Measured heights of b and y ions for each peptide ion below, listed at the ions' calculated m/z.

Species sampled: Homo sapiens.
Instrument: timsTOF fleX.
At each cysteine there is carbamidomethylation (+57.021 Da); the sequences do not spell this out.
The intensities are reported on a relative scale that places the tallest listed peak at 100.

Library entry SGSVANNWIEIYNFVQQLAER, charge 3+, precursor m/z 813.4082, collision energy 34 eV
232.093 59 [b3]
304.162 46 [y2]
372.704 66 [y6^2]
375.199 28 [y3]
402.198 46 [b5]
422.238 47 [y7^2]
488.283 59 [y4]
495.772 45 [y8^2]
516.241 13 [b6]
552.793 80 [y9^2]
616.341 100 [y5]
630.284 28 [b7]
634.325 39 [y10^2]
690.867 45 [y11^2]
744.400 90 [y6]
811.930 51 [y13^2]
816.363 55 [b8]
843.468 41 [y7]
929.448 20 [b9]
961.992 44 [y15^2]
990.537 31 [y8]
1058.490 38 [b10]
1104.580 33 [y9]
1171.574 17 [b11]
1267.643 42 [y10]
1334.638 28 [b12]
1448.680 24 [b13]
1595.749 20 [b14]

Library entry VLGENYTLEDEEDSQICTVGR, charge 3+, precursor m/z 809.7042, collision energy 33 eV
399.224 100 [b4]
432.257 57 [y4]
582.769 30 [y10^2]
592.287 30 [y5]
647.291 60 [y11^2]
676.330 17 [b6]
705.371 44 [y6]
825.867 72 [y14^2]
833.430 31 [y7]
890.462 49 [b8]
1019.504 60 [b9]
1035.489 70 [y9]
1134.531 31 [b10]
1164.518 57 [y20^2]
1263.574 12 [b11]
1293.574 51 [y11]

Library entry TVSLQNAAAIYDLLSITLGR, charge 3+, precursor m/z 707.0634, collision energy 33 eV
288.155 22 [b3]
446.272 26 [y4]
529.298 20 [b5]
559.356 49 [y5]
646.388 100 [y6]
714.378 17 [b7]
759.472 69 [y7]
785.415 20 [b8]
856.452 57 [b9]
872.556 25 [y8]
969.536 21 [b10]
987.583 21 [y9]
1132.600 20 [b11]
1150.647 17 [y10]
1247.627 21 [b12]
1360.711 7 [b13]

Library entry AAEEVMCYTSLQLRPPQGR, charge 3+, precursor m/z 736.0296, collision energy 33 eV
401.167 42 [b4]
500.235 50 [b5]
532.820 44 [y9^2]
554.305 36 [y5]
576.336 47 [y10^2]
626.860 100 [y11^2]
631.276 28 [b6]
708.391 65 [y12^2]
788.407 55 [y13^2]
826.892 49 [b14^2]
853.927 71 [y14^2]
903.461 47 [y15^2]
967.982 45 [y16^2]
1016.485 8 [b18^2]
1032.504 54 [y17^2]

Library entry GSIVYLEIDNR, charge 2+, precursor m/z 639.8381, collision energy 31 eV
258.145 76 [b3]
289.162 88 [y2]
357.213 93 [b4]
404.189 24 [y3]
517.273 57 [y4]
520.277 68 [b5]
633.361 53 [b6]
646.315 79 [y5]
759.400 88 [y6]
762.403 50 [b7]
875.487 36 [b8]
922.463 100 [y7]
1021.531 57 [y8]

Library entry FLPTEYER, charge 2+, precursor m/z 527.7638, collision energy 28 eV
261.160 9 [b2]
459.260 10 [b4]
467.225 15 [y3]
596.267 31 [y4]
697.315 24 [y5]
751.366 6 [b6]
794.368 100 [y6]
907.452 9 [y7]

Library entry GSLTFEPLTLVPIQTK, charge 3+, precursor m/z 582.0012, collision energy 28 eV
293.682 66 [y5^2]
489.303 53 [y4]
555.350 66 [y10^2]
586.356 100 [y5]
619.871 71 [y11^2]
635.304 16 [b6]
685.424 66 [y6]
732.356 32 [b7]
798.508 49 [y7]
845.440 34 [b8]
899.556 34 [y8]
946.488 42 [b9]
1012.640 38 [y9]
1059.572 51 [b10]
1109.693 48 [y10]

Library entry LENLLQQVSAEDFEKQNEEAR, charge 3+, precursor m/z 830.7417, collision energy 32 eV
243.134 40 [b2]
357.177 100 [b3]
470.261 43 [b4]
575.778 57 [y9^2]
583.345 55 [b5]
618.284 17 [y5]
697.813 77 [y11^2]
711.404 55 [b6]
733.331 74 [y12^2]
776.847 62 [y13^2]
826.382 36 [y14^2]
839.462 34 [b7]
874.438 52 [y7]
890.411 51 [y15^2]
938.531 49 [b8]
954.440 51 [y16^2]
1010.982 34 [y17^2]
1025.563 18 [b9]
1058.513 56 [b18^2]
1067.524 7 [y18^2]
1124.546 95 [y19^2]
1189.067 42 [y20^2]
1394.618 18 [y11]